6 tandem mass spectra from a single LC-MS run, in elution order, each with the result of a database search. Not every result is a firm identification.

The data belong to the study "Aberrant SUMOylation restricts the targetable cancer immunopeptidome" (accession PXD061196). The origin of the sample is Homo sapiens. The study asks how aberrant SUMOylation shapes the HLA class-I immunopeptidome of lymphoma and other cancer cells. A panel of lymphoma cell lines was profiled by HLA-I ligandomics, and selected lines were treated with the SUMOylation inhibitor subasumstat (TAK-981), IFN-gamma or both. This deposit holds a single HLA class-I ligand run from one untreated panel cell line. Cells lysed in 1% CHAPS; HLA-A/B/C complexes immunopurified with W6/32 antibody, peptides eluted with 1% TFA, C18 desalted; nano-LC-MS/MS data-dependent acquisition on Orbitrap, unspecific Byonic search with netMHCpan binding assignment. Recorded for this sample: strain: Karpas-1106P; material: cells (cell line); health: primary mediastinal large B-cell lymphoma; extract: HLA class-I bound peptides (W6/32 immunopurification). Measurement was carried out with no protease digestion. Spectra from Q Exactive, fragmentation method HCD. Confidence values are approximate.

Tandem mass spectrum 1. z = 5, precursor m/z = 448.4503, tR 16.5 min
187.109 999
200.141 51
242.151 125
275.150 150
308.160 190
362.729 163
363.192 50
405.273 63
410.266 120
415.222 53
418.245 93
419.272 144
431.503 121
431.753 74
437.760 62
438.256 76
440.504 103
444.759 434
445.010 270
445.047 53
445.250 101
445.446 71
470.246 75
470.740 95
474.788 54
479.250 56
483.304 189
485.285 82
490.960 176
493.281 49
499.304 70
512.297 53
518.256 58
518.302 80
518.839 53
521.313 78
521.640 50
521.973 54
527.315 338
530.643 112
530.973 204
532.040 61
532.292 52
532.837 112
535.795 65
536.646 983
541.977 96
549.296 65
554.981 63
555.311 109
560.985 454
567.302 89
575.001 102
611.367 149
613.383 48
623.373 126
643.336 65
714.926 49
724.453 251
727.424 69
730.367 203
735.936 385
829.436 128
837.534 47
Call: unidentified

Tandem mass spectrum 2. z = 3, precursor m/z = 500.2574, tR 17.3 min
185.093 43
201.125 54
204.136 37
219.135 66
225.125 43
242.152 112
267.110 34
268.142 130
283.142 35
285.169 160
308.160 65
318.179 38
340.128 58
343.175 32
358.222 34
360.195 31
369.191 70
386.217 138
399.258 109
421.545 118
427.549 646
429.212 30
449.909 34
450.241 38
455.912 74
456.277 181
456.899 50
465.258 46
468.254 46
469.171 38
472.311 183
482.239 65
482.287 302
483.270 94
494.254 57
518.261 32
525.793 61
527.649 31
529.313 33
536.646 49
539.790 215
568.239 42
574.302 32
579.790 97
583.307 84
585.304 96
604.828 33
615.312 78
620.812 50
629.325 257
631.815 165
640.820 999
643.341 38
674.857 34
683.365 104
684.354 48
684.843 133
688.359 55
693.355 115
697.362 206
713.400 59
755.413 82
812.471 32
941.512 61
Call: GERIEKVEHSDLS, confident, 99%
Intensity explained: 35%
Order not shown by the fragments: G1-R3, I4-E5
Explained peaks: y2 (219.135), b3 (343.175), b5 (585.304), b6 (713.400), b7 (812.471), b8 (941.512), b9^2 (539.790), b10^2 (583.307), b11^2 (640.820), b12^2 (697.362), y2-18 (201.125), b10-18^2 (574.302), b11-18^2 (631.815), b12-18^2 (688.359), p-18^3 (494.254), internal-HSD (340.128), internal-EHSD (469.171)

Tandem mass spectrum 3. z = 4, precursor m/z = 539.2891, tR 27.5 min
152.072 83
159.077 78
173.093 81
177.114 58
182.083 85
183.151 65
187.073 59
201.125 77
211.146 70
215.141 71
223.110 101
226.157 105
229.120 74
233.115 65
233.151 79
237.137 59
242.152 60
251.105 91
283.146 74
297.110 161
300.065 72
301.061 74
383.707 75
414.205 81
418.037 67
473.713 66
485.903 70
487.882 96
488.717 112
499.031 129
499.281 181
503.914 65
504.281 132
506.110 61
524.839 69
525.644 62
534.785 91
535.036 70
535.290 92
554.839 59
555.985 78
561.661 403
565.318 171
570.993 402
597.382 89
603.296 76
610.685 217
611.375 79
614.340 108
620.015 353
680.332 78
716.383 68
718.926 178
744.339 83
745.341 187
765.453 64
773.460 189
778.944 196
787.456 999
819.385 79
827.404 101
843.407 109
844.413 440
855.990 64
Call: VEVKRPRGVSLTNHHFYD, fairly confident, 90%
Intensity explained: 36%
Order not shown by the fragments: V1-E2, V3-S10, T12-N13, Y17-D18
Explained peaks: y2 (297.110), b2 (229.120), b10^2 (554.839), b11^2 (611.375), b13^2 (718.926), b14^2 (787.456), b15^2 (855.990), b15^3 (570.993), b16^3 (620.015), b14-17^2 (778.944), a2 (201.125), p-18^4 (534.785), p-17^4 (535.036), p-17^4 M+1 (535.290)

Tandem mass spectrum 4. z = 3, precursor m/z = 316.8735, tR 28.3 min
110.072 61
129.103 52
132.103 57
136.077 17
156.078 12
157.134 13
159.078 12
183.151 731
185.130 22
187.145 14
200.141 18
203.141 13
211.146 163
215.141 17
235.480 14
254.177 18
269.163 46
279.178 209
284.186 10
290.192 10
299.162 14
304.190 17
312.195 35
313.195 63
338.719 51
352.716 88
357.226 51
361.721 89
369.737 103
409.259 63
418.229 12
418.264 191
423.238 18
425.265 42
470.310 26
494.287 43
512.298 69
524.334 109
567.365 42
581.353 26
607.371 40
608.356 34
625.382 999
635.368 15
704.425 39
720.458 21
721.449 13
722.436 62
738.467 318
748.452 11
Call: IPITVRHI, fairly confident, 95%
Intensity explained: 84%
Order not shown by the fragments: none
Explained peaks: y1 (132.103), y2 (269.163), y3 (425.265), y4 (524.334), y5 (625.382), y5^2 (313.195), y6 (738.467), y6^2 (369.737), y7^2 (418.264), y7^3 (279.178), b2 (211.146), b7^2 (409.259), y5-18 (607.371), y5-17 (608.356), y5-18^2 (304.190), y6-18 (720.458), a2 (183.151), internal-IT-28 (187.145), internal-IT (215.141), internal-PIT (312.195), internal-TVR (357.226), internal-ITVR (470.310), internal-TVRH (494.287), internal-PITVR (567.365), internal-PITVRH (704.425), imm H (110.072)

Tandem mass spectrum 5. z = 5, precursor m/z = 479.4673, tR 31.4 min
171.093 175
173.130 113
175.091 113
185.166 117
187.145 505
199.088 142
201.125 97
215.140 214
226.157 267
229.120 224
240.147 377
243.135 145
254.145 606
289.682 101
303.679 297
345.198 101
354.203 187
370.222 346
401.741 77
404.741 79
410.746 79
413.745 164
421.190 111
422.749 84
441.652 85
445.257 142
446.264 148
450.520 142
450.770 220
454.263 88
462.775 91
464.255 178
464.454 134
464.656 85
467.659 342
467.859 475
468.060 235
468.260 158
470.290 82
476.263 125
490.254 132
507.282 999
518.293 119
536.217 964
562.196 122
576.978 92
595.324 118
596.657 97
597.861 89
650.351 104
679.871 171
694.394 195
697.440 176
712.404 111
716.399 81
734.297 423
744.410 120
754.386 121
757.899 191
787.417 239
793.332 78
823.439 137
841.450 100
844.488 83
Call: no confident match

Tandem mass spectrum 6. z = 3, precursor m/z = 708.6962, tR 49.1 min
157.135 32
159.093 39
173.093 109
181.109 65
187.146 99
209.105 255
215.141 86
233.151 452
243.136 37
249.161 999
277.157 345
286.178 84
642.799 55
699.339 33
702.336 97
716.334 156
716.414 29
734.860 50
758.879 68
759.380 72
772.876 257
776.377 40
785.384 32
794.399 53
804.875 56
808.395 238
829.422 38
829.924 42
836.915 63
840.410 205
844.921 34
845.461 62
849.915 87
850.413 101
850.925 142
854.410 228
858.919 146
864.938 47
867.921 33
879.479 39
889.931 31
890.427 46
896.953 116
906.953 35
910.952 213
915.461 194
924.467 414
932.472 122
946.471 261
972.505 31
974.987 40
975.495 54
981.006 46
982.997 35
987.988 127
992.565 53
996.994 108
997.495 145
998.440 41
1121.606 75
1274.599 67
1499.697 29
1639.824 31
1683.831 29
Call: none found